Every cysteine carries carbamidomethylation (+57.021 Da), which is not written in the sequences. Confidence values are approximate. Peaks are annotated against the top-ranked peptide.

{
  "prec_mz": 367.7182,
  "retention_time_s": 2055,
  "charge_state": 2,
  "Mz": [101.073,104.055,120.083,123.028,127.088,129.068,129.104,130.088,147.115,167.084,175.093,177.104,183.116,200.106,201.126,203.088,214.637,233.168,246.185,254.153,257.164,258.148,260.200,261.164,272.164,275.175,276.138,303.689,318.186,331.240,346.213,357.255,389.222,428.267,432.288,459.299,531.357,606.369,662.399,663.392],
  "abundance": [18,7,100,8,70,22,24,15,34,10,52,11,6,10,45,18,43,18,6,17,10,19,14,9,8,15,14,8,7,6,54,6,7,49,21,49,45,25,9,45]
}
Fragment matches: {"y1 +K": 147.115, "y2 +Q": 275.175, "y3 +A": 346.213, "y4 +L": 459.299, "y5 +F": 606.369, "y5++": 303.689, "y6 +G": 663.392, "b2 +AG": 129.068, "b3 +F": 276.138, "b4 +L": 389.222, "y1-H2O": 129.104, "y1-NH3": 130.088, "y2-H2O": 257.164, "y2-NH3": 258.148, "a2": 101.073, "internal AQ": 200.106, "internal FL-CO": 233.168, "internal FL": 261.164, "internal GFL": 318.186, "imm(F)": 120.083}
Best candidate: AGFLAQK
How sure: 99%
Modifications: none | Molecular formula: C34H55N9O9 | Precursor error: +13.0 ppm | Explained intensity: 53% | Bonds covered: 6 of 6 | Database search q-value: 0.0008 | Taxon: Carnobacterium maltaromaticum | Neutral mass: 733.422 Da | Residues whose order the peaks leave open: none

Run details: Conditions of this sample: material: bacterial cells; medium: meat simulation medium; time: exponential growth phase. Digestion enzyme: trypsin. Which instrument and fragmentation? Q Exactive HF-X and HCD.